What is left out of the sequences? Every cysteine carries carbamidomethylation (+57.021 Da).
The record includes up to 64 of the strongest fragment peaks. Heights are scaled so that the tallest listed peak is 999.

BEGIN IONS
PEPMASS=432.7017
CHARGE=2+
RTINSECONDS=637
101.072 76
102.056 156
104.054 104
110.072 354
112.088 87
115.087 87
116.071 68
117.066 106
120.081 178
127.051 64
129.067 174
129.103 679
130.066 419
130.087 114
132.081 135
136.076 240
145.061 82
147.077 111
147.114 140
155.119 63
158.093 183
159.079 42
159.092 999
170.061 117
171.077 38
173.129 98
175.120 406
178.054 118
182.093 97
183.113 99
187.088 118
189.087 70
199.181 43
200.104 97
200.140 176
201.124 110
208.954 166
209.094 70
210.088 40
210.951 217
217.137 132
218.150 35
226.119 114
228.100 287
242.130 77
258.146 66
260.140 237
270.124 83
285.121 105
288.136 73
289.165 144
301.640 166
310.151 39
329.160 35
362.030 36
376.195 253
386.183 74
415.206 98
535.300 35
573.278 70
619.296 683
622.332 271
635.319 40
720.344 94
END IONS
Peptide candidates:
  GSTWGSGGR (95%)
Mods: none
Backbone bonds with an ion: 5 of 8
Observed mass: 863.389 Da
Marked peaks:
* 175.120 = y1
* 289.165 = y3
* 376.195 = y4
* 619.296 = y6
* 310.151 = y6(2+)
* 720.344 = y7
* 145.061 = b2
* 158.093 = y1-NH3
* 415.206 = y5-H2O
* 301.640 = y6-NH3(2+)
* 127.051 = b2-H2O
* 228.100 = b3-H2O
* 117.066 = a2
* 112.088 = imm R-NH3
* 159.092 = imm W

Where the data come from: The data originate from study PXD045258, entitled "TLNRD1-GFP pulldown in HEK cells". The sample originates from Homo sapiens. Sample details: strain: HEK293T; material: cell lysate; genotype: transient expression of GFP; treatment: GFP bait (control); medium: DMEM with 10% fetal bovine serum; extract: GFP-Trap pulldown. Cleavage enzyme: trypsin. Peptides were fragmented with HCD and the spectra were recorded on Orbitrap Fusion Lumos.